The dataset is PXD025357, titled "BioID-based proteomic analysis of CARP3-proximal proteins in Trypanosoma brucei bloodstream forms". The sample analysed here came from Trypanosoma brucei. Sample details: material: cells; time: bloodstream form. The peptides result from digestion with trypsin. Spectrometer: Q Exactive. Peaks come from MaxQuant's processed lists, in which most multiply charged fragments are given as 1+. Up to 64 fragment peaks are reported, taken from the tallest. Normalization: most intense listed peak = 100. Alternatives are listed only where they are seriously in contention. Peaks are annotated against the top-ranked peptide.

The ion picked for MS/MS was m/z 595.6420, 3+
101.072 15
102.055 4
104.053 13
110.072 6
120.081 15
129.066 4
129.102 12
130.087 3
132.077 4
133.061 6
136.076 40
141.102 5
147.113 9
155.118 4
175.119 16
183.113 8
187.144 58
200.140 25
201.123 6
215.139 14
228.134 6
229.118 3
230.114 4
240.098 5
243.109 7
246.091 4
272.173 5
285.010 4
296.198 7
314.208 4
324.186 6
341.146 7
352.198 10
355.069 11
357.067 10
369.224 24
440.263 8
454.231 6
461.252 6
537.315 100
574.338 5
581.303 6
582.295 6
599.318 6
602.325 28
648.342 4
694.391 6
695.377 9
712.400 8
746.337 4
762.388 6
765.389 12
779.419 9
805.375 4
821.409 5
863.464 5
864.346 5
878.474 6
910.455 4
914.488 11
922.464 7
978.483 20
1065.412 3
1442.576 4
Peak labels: y1 175.119; y2 272.173; y3 369.224; y4 440.263; y5 537.315; y7 779.419; y8 910.455; b5 599.318; b6 712.400; y3-NH3 352.198; y6-NH3 648.342; y7-NH3 762.388; b2-NH3 240.098; b3-NH3 341.146; b4-NH3 454.231; b5-H2O 581.303; b5-NH3 582.295; b6-H2O 694.391; b6-NH3 695.377; a1 101.072; int TL-CO 187.144; int TL 215.139; int QT 230.114; int NQ 243.109; int MN 246.091; immonium M 104.053; immonium Y 136.076
Match: QQTLQLYMNQPAPPR - secure, 99%
Elemental formula: C78H125N23O23S; Monoisotopic mass: 1783.9039 Da; Error: +0.1 ppm; Bond coverage: 9 of 14; Order not shown by the fragments: Q1-Q5, N9-Q10